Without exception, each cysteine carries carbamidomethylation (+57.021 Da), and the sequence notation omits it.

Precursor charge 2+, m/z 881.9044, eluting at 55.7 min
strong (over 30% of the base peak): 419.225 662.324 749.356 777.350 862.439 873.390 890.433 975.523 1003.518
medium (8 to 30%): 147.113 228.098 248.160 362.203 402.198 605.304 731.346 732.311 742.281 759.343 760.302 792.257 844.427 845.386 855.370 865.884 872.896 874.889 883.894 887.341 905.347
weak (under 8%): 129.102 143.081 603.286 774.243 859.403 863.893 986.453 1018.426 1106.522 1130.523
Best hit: unidentified
Neutral mass: 1761.794 Da

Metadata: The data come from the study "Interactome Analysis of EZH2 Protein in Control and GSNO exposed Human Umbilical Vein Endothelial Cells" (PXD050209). Sample species: Homo sapiens. Recorded for this sample: strain: HUVEC; material: endothelial cell lysate; extract: EZH2 immunoprecipitate; treatment: GSNO; dose: 100 µM. Digestion was done with trypsin. Precursors were fragmented using HCD; instrument: Orbitrap Exploris 240.